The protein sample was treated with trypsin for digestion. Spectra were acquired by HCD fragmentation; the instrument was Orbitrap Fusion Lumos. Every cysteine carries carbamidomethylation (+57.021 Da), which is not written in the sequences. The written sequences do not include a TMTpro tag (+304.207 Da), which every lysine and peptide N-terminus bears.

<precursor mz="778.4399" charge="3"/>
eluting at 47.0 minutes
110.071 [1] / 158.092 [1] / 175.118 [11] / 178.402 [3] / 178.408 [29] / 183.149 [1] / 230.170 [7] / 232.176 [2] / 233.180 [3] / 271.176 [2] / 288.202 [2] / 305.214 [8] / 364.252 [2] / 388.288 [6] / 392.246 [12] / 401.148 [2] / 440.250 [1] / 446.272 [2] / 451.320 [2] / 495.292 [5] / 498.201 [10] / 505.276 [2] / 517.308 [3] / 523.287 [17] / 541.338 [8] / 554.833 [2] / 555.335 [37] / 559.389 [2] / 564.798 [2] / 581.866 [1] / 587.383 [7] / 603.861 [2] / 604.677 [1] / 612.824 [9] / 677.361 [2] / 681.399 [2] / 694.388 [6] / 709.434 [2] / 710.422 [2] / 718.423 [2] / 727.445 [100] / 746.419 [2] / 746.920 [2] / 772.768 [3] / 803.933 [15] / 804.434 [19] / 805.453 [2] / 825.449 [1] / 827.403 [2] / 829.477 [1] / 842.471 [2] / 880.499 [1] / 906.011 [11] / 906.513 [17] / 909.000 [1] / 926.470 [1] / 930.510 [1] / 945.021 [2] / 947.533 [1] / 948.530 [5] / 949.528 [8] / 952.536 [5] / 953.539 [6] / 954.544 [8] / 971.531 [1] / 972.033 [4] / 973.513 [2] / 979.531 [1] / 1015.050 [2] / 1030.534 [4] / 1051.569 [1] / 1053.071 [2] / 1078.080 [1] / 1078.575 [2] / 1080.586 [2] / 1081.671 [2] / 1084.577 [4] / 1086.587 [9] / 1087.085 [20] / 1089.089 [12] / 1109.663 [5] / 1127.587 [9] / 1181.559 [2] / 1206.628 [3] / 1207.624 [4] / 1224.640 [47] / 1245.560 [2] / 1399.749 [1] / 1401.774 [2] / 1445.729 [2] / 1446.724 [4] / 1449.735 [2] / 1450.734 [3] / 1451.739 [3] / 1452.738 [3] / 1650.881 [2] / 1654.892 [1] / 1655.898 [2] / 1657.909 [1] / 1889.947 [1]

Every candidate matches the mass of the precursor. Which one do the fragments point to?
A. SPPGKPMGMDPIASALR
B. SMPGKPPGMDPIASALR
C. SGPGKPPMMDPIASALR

The answer is B. Matched b and y ions stand at 13 for A, 22 for B and 12 for C.

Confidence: 99%
Peak annotations:
- y7, 727.445
- y12, 1224.640
- b5^2+, 555.335
- b10^2+ iso1, 804.434
- y15^2+ iso1, 906.513
- b2, 523.287
- b10^2+, 803.933
- b1, 392.246
- y15^2+, 906.011
- y1, 175.118
- internal-PPGMD, 498.201
- y11, 1127.587
- y12^2+, 612.824
- whole tag, 305.214
- internal-PGK, 587.383
- b5, 1109.663
- a2, 495.292
- y10, 1030.534
- y12-18 iso1, 1207.624
- y5, 517.308
- y12-18, 1206.628
- p-17^3+, 772.768
- b2-18, 505.276
- b4, 677.361
- b9^2+ iso1, 746.920
- y8, 842.471
- y7-17, 710.422
- b6^2+, 603.861
- y7-18, 709.434
- y4, 446.272
- a5, 1081.671
- internal-PGMD, 401.148
- internal-MPGK, 718.423
- b15-17^2+, 1015.050
- y2, 288.202
- a1, 364.252
- b9^2+, 746.419
- y9, 973.513
- y2-17, 271.176
- y16^2+, 971.531
- b12^2+, 909.000
- internal-PIASA, 440.250
- y8-17, 825.449
- y1-17, 158.092